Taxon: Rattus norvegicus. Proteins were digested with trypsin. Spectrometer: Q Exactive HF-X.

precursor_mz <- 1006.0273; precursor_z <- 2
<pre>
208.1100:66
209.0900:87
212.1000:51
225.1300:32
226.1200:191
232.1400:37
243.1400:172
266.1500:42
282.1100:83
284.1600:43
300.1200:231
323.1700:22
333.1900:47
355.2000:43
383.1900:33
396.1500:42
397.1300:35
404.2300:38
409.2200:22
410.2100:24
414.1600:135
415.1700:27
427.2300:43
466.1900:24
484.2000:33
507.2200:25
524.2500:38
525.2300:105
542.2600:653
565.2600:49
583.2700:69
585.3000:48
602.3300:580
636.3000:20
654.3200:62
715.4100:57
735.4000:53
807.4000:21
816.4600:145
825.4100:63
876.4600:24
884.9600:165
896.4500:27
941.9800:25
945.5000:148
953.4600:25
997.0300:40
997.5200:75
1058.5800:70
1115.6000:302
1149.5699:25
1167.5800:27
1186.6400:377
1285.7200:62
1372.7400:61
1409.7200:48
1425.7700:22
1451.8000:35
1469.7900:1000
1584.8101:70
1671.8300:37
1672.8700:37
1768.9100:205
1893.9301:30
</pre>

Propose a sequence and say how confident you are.
KNPSDPSVAGLETIPTATGR
Confidence in the match: 99%

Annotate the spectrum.
226.12 = b2-NH3, 232.14 = y2, 266.15 = int. PSV-H2O, 282.11 = int. PSD-H2O, 284.16 = int. PSV, 300.12 = int. PSD, 323.17 = b3-NH3, 333.19 = y3, 355.20 = int. PSVA, 404.23 = y4, 409.22 = b4-H2O, 410.21 = b4-NH3, 414.16 = int. NPSD, 427.23 = b4, 484.20 = int. PSDPS, 524.25 = b5-H2O, 525.23 = b5-NH3, 542.26 = b5, 583.27 = int. PSDPSV, 585.30 = y6-NH3, 602.33 = y6, 715.41 = y7, 735.40 = y15++, 807.40 = b8-H2O, 816.46 = y8, 825.41 = b8, 876.46 = y18-NH3++, 884.96 = y18++, 896.45 = b9, 941.98 = y19++, 945.50 = y9, 953.46 = b10, 997.03 = prec-H2O++, 997.52 = prec-NH3++, 1058.58 = y10, 1115.60 = y11, 1186.64 = y12, 1285.72 = y13, 1372.74 = y14, 1409.72 = b14, 1451.80 = y15-H2O, 1469.79 = y15, 1584.81 = y16, 1671.83 = y17, 1768.91 = y18

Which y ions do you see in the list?
y2, y3, y4, y6, y7, y8, y9, y10, y11, y12, y13, y14, y15, y16, y17, y18 and y19.

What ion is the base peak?
The peak at m/z 1469.7900 comes from y15, that is, the last 15 residues (PSVAGLETIPTATGR), charge 1+.

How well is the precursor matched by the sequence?
Error in ppm: +0.9 (calculated m/z 1006.0264).